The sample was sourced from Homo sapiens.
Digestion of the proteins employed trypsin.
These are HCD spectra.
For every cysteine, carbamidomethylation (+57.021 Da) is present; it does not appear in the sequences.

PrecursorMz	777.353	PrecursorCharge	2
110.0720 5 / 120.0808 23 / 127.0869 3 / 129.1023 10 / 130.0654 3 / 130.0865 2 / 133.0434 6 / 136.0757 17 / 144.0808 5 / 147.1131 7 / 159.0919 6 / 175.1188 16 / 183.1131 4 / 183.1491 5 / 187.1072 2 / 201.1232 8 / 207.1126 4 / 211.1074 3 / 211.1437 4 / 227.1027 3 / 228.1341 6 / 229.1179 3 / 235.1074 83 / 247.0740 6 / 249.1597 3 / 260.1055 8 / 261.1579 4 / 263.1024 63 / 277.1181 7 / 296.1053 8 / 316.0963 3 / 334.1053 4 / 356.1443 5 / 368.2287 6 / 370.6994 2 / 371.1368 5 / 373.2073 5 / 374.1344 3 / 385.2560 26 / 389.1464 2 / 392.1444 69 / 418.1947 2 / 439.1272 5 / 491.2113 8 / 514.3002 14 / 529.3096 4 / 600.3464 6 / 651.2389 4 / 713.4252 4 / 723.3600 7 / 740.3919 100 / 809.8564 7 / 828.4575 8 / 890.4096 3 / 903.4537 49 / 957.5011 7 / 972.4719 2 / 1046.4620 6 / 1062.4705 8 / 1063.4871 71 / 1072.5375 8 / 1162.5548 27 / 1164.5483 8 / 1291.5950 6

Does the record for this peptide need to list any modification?
None.

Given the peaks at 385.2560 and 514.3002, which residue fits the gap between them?
Observed 129.0442, residue mass 129.0426, matched to glutamate (E).

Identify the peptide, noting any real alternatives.
DFEVCYPEEPLR 0.99

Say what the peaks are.
imm(F) (120.0808); imm(C(cam)) (133.0434); imm(Y) (136.0757); y1 (175.1188); PL-CO internal (183.1491); EV-CO internal (201.1232); EV-H2O internal (211.1074); PL internal (211.1437); PE internal (227.1027); EV internal (229.1179); a2 (235.1074); VC internal (260.1055); b2 (263.1024); FE internal (277.1181); PEE internal (356.1443); y3-NH3 (368.2287); y6++ (370.6994); EVC-H2O internal (371.1368); b3-H2O (374.1344); y3 (385.2560); EVC internal (389.1464); b3 (392.1444); b4 (491.2113); y4 (514.3002); b5 (651.2389); y6-NH3 (723.3600); y6 (740.3919); y7 (903.4537); y8-NH3 (1046.4620); y8 (1063.4871); y9 (1162.5548); y10 (1291.5950)

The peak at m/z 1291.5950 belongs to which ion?
The peak at m/z 1291.5950 is the ion y10, which here means the last 10 residues (EVCYPEEPLR), charge 1+.

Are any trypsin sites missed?
Zero missed sites.